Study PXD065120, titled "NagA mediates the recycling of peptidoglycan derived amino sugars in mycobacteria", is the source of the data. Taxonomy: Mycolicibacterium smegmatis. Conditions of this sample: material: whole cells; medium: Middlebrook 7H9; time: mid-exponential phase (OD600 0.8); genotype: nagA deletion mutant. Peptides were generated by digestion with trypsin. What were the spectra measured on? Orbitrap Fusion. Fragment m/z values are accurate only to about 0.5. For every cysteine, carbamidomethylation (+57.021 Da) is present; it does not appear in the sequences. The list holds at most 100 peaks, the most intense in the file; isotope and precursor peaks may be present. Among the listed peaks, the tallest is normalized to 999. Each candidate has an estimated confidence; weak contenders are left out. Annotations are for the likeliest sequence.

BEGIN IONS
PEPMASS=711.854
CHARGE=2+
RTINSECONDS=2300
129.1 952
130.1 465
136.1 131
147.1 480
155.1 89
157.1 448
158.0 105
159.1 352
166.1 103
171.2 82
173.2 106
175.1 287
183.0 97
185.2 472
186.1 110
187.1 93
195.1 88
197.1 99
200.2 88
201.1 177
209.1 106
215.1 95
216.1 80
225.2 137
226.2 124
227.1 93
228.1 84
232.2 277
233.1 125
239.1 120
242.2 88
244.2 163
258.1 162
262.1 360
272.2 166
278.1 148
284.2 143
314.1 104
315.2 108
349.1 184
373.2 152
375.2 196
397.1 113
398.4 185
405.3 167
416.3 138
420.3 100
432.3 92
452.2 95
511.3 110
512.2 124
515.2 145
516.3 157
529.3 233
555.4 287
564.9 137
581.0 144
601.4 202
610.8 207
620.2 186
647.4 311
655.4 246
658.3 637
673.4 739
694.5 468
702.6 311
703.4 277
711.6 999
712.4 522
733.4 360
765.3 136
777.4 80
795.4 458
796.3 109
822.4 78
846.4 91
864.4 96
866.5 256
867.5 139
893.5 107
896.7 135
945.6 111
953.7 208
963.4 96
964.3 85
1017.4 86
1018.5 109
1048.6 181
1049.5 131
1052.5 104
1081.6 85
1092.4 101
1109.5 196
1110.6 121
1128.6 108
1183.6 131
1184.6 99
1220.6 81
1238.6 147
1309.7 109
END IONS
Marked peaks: y1-H2O 129.1, y6 658.3, y1 147.1, b2 185.2, y7 795.4, a2 157.1, y2 262.1, imm W 159.1, precursor-H2O++ 702.6, y10++ 555.4, y8 866.5, y12++ 655.4, a5 529.3, y5 601.4, y3 375.2, y10 1109.5, y7++ 398.4, b10 1048.6, y2-H2O 244.2, y11 1238.6, y8 isotope 867.5, b7 765.3, b10 isotope 1049.5, y10 isotope 1110.6, y7 isotope 796.3, y12 1309.7, y9 1052.5, b3 314.1, y11-H2O 1220.6, b8 822.4
What it could be:
1) IAEGWAHGPEIDK (confidence 99%)
Chemical formula: C64H95N17O20; Monoisotopic mass: 1421.6939 Da; Share of listed intensity explained: 40%; Bond coverage: 11 of 12; Protein: Short-chain dehydrogenase/reductase SDR (MSMEI_5838, I7GF94); Species: Mycolicibacterium smegmatis; Measured neutral mass: 1421.693 Da